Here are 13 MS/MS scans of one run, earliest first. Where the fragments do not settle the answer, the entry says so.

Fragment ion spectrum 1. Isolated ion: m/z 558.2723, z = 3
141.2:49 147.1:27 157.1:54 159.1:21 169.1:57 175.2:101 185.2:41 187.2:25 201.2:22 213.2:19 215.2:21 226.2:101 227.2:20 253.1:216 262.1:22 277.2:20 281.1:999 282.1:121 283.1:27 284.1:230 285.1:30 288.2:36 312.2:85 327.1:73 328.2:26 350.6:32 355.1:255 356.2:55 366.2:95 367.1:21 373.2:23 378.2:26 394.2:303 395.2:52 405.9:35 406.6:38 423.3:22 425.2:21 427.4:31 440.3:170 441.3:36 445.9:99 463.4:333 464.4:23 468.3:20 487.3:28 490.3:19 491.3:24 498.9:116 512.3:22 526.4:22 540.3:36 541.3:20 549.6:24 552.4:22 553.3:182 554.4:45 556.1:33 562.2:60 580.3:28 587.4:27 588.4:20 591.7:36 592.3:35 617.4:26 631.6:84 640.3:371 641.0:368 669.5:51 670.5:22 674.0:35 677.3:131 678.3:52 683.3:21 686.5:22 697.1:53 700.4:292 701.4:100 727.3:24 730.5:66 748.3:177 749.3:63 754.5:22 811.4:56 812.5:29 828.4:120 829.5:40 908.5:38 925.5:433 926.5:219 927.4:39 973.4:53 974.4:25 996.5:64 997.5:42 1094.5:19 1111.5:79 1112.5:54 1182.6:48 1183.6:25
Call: C(pyrocam)HIPADAPQFIQHR (0.75); alternatively another sequence or form (0.25)
Measured neutral mass: 1671.795 Da
Peaks accounted for:
175.2 y1
312.2 y2
440.3 y3
553.3 y4
700.4 y5
828.4 y6
925.5 y7
463.4 y7 2+
996.5 y8
498.9 y8 2+
1111.5 y9
1182.6 y10
640.3 y11 2+
281.1 b2
394.2 b3
491.3 b4
562.2 b5
677.3 b6
748.3 b7
973.4 b9
487.3 b9 2+
617.4 b11 2+
811.4 y6-NH3
253.1 a2
366.2 a3
395.2 b3 isotope
441.3 y3 isotope
554.4 y4 isotope
678.3 b6 isotope
701.4 y5 isotope
749.3 b7 isotope
812.5 y6-NH3 isotope
829.5 y6 isotope
926.5 y7 isotope
974.4 b9 isotope
997.5 y8 isotope
1112.5 y9 isotope
1183.6 y10 isotope

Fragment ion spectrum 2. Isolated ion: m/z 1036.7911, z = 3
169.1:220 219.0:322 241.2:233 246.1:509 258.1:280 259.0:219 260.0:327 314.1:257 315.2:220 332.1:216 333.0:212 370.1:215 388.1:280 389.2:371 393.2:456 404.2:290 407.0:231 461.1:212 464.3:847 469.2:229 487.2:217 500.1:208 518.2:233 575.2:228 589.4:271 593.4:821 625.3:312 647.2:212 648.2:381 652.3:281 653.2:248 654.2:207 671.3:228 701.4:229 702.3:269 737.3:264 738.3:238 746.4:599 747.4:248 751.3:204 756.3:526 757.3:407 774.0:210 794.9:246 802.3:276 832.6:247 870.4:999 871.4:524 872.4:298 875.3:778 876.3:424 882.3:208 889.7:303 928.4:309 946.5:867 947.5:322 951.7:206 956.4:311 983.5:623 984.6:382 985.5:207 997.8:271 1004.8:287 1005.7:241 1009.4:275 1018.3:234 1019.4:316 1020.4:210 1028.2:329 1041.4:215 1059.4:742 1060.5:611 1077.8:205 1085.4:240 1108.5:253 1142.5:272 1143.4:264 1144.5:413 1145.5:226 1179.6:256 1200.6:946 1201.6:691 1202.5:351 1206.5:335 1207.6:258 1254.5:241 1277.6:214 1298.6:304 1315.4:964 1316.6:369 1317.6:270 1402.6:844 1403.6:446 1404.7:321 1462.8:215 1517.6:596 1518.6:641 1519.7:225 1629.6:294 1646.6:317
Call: MKEEEVEALM(ox)AGQEDSN(deam)GC(cam)INYEAFVK (0.75); alternatively MKEEEVEALM(ox)AGQEDSNGC(cam)IN(deam)YEAFVK (0.20)
Localization is not certain.
Measured neutral mass: 3107.351 Da
Peaks accounted for (first sequence):
246.1 y2
393.2 y3
464.3 y4
593.4 y5
756.3 y6
870.4 y7
983.5 y8
1200.6 y10
1315.4 y11
1402.6 y12
1517.6 y13
1646.6 y14
389.2 b3
518.2 b4
647.2 b5
746.4 b6
875.3 b7
1059.4 b9
1206.5 b10
1277.6 b11
1629.6 y14-NH3
1108.5 y20-H2O 2+
500.1 b4-H2O
928.4 b8-H2O
1041.4 b9-H2O
260.0 b2 or b4 2+
747.4 b6 isotope
871.4 y7 isotope
876.3 b7 isotope
984.6 y8 isotope
1060.5 b9 isotope
1201.6 y10 isotope
1207.6 b10 isotope
1316.6 y11 isotope
1403.6 y12 isotope
1518.6 y13 isotope

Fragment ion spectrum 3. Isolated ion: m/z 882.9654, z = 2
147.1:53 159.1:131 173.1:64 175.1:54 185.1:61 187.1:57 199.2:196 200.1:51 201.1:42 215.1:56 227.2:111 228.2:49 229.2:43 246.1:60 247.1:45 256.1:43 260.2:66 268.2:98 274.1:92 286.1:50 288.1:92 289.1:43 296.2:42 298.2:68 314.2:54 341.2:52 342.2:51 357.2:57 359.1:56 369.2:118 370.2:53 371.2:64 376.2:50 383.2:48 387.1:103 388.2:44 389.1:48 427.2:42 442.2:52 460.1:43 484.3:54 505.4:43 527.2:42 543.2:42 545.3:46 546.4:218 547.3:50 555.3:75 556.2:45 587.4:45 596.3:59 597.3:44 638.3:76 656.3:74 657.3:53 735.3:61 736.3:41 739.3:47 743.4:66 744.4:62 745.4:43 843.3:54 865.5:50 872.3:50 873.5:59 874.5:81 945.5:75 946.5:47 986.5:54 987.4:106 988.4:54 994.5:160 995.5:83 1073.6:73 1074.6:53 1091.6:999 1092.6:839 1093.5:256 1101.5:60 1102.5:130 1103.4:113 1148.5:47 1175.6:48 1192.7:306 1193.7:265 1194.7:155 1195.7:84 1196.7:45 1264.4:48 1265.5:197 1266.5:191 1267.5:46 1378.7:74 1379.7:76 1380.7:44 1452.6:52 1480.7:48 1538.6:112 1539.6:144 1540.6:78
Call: ATLTWTPPLED(-h2o)GGSPIK (0.65); alternatively ATLTWTPPLE(-h2o)DGGSPIK (0.10); alternatively ATLTWTPPLEDGGS(-h2o)PIK (0.10); alternatively another sequence or form (0.15)
Localization is not certain.
Measured neutral mass: 1763.916 Da
Peaks accounted for (first sequence):
147.1 y1
260.2 y2
357.2 y3
994.5 y10
1091.6 y11
546.4 y11 2+
1192.7 y12
1378.7 y13
173.1 b2
286.1 b3
387.1 b4
427.2 y4-NH3
484.3 y5-NH3
638.3 y7-NH3
1073.6 y11-H2O
1175.6 y12-NH3
268.2 b3-H2O
369.2 b4-H2O
555.3 b5-H2O
656.3 b6-H2O
359.1 a4
545.3 a5
743.4 a7
159.1 immonium W
995.5 y10 isotope
1092.6 y11 isotope
1193.7 y12 isotope
1379.7 y13 isotope

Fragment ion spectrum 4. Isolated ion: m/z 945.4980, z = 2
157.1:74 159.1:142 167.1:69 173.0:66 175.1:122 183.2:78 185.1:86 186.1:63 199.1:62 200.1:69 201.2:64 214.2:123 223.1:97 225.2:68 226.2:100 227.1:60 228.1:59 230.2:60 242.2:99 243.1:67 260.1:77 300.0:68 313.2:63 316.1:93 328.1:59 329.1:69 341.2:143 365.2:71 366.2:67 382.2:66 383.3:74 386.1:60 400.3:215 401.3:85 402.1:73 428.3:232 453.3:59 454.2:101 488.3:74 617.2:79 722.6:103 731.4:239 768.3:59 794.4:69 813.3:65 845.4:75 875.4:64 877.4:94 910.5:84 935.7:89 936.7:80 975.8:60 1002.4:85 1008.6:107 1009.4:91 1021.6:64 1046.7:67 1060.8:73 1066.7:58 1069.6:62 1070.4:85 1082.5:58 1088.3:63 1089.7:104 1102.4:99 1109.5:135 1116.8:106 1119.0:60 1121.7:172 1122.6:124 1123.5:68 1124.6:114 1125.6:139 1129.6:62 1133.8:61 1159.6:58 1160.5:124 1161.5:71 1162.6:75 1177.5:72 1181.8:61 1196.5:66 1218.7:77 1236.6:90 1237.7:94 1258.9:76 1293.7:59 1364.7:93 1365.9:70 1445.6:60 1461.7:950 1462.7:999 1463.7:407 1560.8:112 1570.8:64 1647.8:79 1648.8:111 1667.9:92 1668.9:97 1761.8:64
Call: KLSVPQDLMMEELSLR via the M+1 peak (0.98)
Mods: none | Share of listed intensity explained: 42% | Measured neutral mass: 1888.981 Da (M+1 peak)
Peaks accounted for:
175.1 y1
488.3 y4
877.4 y7
1008.6 y8
1121.7 y9
1236.6 y10
1364.7 y11
1461.7 y12
731.4 y12 2+
1560.8 y13
1647.8 y14
242.2 b2
329.1 b3
428.3 b4
768.3 b7
157.1 y1-H2O
1218.7 y10-H2O
722.6 y12-H2O 2+
225.2 b2-NH3
1125.6 b10-H2O
214.2 a2
400.3 a4
1122.6 y9 isotope
1462.7 y12 isotope

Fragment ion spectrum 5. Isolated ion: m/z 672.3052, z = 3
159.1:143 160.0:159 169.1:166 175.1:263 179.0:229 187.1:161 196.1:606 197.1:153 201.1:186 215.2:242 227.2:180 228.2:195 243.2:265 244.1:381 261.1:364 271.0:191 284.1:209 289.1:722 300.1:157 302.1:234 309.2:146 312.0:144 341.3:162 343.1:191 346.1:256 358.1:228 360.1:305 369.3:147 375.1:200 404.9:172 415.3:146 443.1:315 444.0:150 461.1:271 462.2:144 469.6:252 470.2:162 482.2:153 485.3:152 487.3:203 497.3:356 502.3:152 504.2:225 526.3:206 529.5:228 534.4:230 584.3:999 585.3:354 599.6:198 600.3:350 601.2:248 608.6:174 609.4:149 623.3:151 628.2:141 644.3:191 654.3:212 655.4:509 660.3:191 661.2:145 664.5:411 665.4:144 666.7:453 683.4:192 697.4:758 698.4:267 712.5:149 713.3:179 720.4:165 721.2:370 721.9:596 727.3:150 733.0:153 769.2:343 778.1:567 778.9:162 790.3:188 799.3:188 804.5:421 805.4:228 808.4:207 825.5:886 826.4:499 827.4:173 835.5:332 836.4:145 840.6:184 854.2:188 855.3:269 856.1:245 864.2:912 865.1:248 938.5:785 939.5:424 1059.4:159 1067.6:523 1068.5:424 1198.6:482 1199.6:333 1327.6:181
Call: (fo)-MEGDLNEMEIQLSHANR (0.40); alternatively another sequence or form (0.60)
Measured neutral mass: 2013.894 Da
Peaks accounted for:
175.1 y1
360.1 y3
497.3 y4
584.3 y5
697.4 y6
825.5 y7
938.5 y8
470.2 y8 2+
1067.6 y9
534.4 y9 2+
1198.6 y10
1327.6 y11
664.5 y11 2+
721.2 y12 2+
778.1 y13 2+
835.5 y14 2+
160.0 b1
346.1 b3
461.1 b4
343.1 y3-NH3
808.4 y7-NH3
271.0 b2-H2O
443.1 b4-H2O
799.3 b7-H2O
1059.4 b9-H2O
261.1 a2
289.1 b2 or y2
864.2 y15 2+ or b15 2+
666.7 prec-H2O 3+
585.3 y5 isotope
698.4 y6 isotope
826.4 y7 isotope
939.5 y8 isotope
1068.5 y9 isotope
1199.6 y10 isotope

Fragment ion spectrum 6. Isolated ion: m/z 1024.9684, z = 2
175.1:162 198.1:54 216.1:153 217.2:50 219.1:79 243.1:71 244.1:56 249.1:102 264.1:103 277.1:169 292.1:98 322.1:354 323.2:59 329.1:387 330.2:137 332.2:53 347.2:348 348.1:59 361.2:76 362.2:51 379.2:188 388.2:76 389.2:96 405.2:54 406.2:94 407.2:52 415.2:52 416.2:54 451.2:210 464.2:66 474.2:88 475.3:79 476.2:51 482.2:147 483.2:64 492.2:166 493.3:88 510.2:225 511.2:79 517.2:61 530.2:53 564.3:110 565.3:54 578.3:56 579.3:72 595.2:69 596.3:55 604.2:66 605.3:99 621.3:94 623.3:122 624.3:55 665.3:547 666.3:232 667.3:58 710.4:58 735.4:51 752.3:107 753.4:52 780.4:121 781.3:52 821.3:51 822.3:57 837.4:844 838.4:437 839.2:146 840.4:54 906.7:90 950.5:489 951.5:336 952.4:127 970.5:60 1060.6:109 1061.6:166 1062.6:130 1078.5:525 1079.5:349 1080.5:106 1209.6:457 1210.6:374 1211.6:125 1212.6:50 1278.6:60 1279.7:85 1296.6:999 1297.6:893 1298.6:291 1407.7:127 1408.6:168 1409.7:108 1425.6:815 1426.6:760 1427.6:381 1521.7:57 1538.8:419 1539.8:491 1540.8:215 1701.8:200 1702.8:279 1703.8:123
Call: MSQYLESMQIGDTIEFR via the M+1 peak (0.65); alternatively MSQYLESMQ(deam)IGDTIEFR (0.20); alternatively another sequence or form (0.15)
Deamidation and a 13C precursor both add about 1 Da.
Measured neutral mass: 2047.922 Da (M+1 peak)
Peaks accounted for (first sequence):
175.1 y1
322.1 y2
451.2 y3
564.3 y4
665.3 y5
780.4 y6
837.4 y7
950.5 y8
1078.5 y9
1209.6 y10
1296.6 y11
1425.6 y12
1538.8 y13
1701.8 y14
219.1 b2
347.2 b3
510.2 b4
623.3 b5
752.3 b6
970.5 b8
1211.6 b10
1060.6 y9-H2O
1061.6 y9-NH3
1278.6 y11-H2O
1279.7 y11-NH3
1407.7 y12-H2O
1408.6 y12-NH3
1521.7 y13-NH3
329.1 b3-H2O
492.2 b4-H2O
605.3 b5-H2O
735.4 b6-NH3
821.3 b7-H2O
822.3 b7-NH3
482.2 a4
595.2 a5
511.2 b4 isotope
565.3 y4 isotope
624.3 b5 isotope
666.3 y5 isotope
753.4 b6 isotope
781.3 y6 isotope
838.4 y7 isotope
951.5 y8 isotope
1062.6 y9-NH3 isotope
1079.5 y9 isotope
1210.6 y10 isotope
1212.6 b10 isotope
1297.6 y11 isotope
1409.7 y12-NH3 isotope
1426.6 y12 isotope
1539.8 y13 isotope

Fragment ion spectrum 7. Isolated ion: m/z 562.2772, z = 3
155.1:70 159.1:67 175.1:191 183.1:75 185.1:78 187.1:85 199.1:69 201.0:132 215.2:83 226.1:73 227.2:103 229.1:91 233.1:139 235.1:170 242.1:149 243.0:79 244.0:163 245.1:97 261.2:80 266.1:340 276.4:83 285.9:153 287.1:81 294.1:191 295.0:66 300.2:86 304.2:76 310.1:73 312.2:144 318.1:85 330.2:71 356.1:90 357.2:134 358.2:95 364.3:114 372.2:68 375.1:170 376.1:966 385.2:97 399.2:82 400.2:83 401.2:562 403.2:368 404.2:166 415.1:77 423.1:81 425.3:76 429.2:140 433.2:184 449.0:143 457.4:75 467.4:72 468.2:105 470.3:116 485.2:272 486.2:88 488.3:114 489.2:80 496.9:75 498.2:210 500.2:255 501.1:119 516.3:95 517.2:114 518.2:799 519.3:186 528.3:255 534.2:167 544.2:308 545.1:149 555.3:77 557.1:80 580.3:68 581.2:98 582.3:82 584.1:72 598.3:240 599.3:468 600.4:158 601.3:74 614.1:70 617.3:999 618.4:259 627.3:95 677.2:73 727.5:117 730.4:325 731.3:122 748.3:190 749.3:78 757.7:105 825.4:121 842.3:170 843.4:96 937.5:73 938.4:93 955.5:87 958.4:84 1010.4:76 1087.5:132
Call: no peptide assigned
Measured neutral mass: 1683.810 Da

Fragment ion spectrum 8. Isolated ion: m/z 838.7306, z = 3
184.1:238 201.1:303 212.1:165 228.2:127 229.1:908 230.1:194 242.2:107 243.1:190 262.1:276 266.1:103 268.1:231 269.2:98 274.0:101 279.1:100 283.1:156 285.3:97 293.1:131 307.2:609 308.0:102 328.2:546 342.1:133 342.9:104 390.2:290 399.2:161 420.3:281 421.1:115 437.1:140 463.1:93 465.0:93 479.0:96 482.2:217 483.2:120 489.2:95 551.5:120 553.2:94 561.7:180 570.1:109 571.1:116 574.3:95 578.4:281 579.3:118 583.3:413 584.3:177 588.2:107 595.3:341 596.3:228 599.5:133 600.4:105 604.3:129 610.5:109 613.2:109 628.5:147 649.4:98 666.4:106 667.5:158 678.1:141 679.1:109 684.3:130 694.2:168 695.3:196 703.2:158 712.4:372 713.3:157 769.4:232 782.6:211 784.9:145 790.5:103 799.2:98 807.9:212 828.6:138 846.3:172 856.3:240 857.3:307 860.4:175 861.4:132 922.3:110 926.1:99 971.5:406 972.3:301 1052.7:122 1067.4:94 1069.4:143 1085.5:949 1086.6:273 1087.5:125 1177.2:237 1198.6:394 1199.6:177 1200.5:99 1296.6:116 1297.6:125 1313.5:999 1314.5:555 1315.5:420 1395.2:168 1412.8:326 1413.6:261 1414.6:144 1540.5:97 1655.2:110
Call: NNVATLVFNQVDIN(deam)DSGEYIC(cam)K (0.40); alternatively NNVATLVFN(deam)QVDINDSGEYIC(cam)K (0.15); alternatively NNVATLVFNQ(deam)VDINDSGEYIC(cam)K (0.10); alternatively another sequence or form (0.35)
Localization is not certain.
Measured neutral mass: 2513.170 Da
Peaks accounted for (first sequence):
307.2 y2
420.3 y3
583.3 y4
769.4 y6
856.3 y7
971.5 y8
828.6 y14 2+
229.1 b2
328.2 b3
399.2 b4
1069.4 y9-NH3
212.1 b2-NH3
482.2 b5-H2O
595.3 b6-H2O
201.1 a2
695.3 b7-NH3 or y5-NH3
712.4 y5 or b7
1297.6 b12-H2O or y11-NH3
584.3 y4 isotope
972.3 y8 isotope

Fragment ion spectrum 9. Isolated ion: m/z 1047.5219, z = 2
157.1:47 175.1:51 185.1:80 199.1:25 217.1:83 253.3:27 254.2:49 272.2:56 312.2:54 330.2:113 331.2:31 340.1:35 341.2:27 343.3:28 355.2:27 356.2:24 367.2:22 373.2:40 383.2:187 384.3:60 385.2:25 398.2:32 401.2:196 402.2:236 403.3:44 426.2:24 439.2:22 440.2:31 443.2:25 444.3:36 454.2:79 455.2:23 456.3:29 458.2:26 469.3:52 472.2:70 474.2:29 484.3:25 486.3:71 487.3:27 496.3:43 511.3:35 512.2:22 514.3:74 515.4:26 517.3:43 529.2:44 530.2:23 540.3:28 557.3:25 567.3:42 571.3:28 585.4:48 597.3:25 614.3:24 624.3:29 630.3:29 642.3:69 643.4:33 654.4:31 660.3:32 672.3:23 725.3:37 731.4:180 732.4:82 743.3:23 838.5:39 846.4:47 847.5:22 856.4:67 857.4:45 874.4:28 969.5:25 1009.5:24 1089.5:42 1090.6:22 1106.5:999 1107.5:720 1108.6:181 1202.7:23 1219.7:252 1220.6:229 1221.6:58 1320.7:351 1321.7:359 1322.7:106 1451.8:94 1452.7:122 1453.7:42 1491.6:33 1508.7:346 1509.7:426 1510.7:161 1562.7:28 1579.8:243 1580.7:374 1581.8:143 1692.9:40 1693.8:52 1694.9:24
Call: no reliable match
Measured neutral mass: 2093.029 Da

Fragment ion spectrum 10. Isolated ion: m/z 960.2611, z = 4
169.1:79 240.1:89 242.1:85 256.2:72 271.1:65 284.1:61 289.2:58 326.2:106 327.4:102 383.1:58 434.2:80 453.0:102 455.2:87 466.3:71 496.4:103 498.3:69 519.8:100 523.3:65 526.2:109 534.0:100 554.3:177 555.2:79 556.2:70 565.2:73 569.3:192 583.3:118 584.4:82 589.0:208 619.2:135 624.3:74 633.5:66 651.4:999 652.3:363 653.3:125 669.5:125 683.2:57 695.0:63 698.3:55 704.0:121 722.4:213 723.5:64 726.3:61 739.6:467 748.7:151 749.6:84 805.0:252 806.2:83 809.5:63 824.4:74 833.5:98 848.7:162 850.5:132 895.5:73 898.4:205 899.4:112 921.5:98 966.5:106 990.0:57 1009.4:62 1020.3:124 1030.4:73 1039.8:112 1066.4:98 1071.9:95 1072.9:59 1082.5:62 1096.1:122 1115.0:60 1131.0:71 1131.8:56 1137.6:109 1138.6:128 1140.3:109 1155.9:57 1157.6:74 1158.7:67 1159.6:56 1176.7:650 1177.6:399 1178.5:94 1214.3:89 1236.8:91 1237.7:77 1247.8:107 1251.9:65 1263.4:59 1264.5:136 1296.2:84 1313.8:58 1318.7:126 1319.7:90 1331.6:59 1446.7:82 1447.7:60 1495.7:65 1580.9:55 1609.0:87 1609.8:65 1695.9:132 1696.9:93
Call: YRLPPGVDPAAVTSALSPEGVLSIQ(deam)AAPASAQAPPPAAAK (0.75); alternatively YRLPPGVDPAAVTSALSPEGVLSIQAAPASAQAPPPAAAK via the M+1 peak (0.10); alternatively another sequence or form (0.15)
Measured neutral mass: 3837.015 Da
Peaks accounted for (first sequence):
289.2 y3
554.3 y6
651.4 y7
326.2 y7 2+
722.4 y8
850.5 y9
921.5 y10
1176.7 y13
589.0 y13 2+
1247.8 y14
624.3 y14 2+
1318.7 y15
824.4 y18 2+
1071.9 y23 2+
898.4 b8
498.3 b9 2+
1066.4 b10
534.0 b10 2+
1137.6 b11
569.3 b11 2+
669.5 b13 2+
1495.7 b15
748.7 b15 2+
1609.0 b16
805.0 b16 2+
1695.9 b17
848.7 b17 2+
990.0 b20 2+
1039.8 b21 2+
1096.1 b22 2+
1296.2 b26 2+
833.5 y9-NH3
739.6 b15-H2O 2+
555.2 y6 isotope
652.3 y7 isotope
723.5 y8 isotope
899.4 b8 isotope
1177.6 y13 isotope
1609.8 b16 isotope
1696.9 b17 isotope

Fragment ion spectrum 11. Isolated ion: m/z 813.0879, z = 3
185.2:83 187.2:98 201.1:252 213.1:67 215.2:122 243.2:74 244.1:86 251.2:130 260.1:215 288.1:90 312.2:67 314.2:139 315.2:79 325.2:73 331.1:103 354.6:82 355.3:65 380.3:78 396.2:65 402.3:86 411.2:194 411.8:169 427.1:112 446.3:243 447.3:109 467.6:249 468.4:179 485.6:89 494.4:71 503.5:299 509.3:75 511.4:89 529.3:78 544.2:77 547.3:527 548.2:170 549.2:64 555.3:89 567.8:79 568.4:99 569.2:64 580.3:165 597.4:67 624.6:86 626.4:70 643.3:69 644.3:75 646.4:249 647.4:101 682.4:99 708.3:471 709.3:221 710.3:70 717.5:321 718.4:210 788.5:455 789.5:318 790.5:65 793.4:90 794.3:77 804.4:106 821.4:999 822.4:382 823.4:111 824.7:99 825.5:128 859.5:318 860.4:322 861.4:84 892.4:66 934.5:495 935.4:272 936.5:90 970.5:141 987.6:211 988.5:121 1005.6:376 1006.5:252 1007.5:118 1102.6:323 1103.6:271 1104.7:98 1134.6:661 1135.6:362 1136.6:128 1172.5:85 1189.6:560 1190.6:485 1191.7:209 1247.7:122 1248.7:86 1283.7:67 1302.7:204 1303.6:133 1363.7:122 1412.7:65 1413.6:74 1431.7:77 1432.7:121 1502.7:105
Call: LHEEAQLLAELSDQAAAVTWLK via the M+1 peak (0.60); alternatively LHEEAQLLAELSDQ(deam)AAAVTWLK (0.20); alternatively LHEEAQ(deam)LLAELSDQAAAVTWLK (0.05); alternatively another sequence or form (0.15)
Measured neutral mass: 2436.242 Da (M+1 peak)
Peaks accounted for (first sequence):
260.1 y2
446.3 y3
547.3 y4
646.4 y5
717.5 y6
788.5 y7
859.5 y8
987.6 y9
1102.6 y10
1189.6 y11
1302.7 y12
1502.7 y14
251.2 b2
380.3 b3
509.3 b4
580.3 b5
708.3 b6
354.6 b6 2+
821.4 b7
411.2 b7 2+
934.5 b8
1005.6 b9
503.5 b9 2+
1134.6 b10
567.8 b10 2+
1247.7 b11
624.6 b11 2+
860.4 b16 2+
243.2 y2-NH3
529.3 y4-H2O
970.5 y9-NH3
1172.5 y11-NH3
804.4 b7-NH3
1432.7 b13-NH3
793.4 a7
548.2 y4 isotope
647.4 y5 isotope
709.3 b6 isotope
822.4 b7 isotope
935.4 b8 isotope
1006.5 b9 isotope
1103.6 y10 isotope
1135.6 b10 isotope
1190.6 y11 isotope
1248.7 b11 isotope
1303.6 y12 isotope

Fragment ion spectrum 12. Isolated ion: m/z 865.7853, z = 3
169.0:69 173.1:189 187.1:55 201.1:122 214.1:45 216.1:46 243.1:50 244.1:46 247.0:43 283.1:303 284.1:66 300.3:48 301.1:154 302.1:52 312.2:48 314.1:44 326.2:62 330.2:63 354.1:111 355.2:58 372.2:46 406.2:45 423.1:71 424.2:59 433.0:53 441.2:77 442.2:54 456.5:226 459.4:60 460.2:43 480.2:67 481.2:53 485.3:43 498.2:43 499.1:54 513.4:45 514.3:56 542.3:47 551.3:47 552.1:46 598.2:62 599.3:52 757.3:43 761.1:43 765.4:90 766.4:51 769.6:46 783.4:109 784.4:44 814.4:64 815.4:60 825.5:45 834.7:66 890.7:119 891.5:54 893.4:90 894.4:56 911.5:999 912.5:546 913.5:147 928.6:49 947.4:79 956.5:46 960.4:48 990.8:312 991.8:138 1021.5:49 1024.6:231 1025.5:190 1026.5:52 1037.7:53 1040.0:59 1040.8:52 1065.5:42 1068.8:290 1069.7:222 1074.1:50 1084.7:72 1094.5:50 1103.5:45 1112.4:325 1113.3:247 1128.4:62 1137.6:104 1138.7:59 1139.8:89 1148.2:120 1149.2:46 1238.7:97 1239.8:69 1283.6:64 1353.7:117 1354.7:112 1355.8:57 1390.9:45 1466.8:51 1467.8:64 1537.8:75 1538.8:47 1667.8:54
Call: unidentified
Measured neutral mass: 2594.334 Da

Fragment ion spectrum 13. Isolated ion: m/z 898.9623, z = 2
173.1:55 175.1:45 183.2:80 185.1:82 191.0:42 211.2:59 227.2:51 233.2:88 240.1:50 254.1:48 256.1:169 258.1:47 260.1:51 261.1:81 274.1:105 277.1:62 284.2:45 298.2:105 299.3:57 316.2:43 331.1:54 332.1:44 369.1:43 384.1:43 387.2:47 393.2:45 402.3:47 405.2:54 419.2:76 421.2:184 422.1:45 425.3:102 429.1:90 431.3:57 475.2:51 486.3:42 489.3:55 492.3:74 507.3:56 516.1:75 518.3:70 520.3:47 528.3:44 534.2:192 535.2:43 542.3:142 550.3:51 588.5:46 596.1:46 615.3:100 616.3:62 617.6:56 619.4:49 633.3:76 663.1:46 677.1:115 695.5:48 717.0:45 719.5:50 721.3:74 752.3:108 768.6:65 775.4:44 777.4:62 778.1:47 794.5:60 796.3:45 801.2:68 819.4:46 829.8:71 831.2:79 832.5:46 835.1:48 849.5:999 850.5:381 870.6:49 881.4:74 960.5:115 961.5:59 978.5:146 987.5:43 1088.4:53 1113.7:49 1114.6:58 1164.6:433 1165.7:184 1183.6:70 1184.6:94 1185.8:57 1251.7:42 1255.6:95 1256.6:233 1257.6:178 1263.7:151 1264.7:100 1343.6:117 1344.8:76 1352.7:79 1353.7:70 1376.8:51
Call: DSAFLVWEPPIID(-h2o)GGAK (0.90)
Mods: dehydration on D13 | Share of listed intensity explained: 50% | Measured neutral mass: 1795.910 Da
Peaks accounted for:
429.1 y5
542.3 y6
752.3 y8
849.5 y9
425.3 y9 2+
978.5 y10
1164.6 y11
1263.7 y12
1376.8 y13
274.1 b3
421.2 b4
534.2 b5
633.3 b6
819.4 b7
1255.6 b11
258.1 y3-NH3
960.5 y10-H2O
185.1 b2-H2O
256.1 b3-H2O
516.1 b5-H2O
615.3 b6-H2O
175.1 a2
393.2 a4
1114.6 a10
422.1 b4 isotope
535.2 b5 isotope
850.5 y9 isotope
1165.7 y11 isotope
1264.7 y12 isotope

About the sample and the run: Species: Homo sapiens. Sample details: material: skeletal muscle biopsy; clinical group: healthy (no neuromuscular disorder); extract: whole tissue protein lysate, tryptic digest. The sample was digested using trypsin. Acquisition details: instrument Orbitrap Fusion Lumos, fragmentation HCD. Fragment m/z values are accurate only to about 0.5.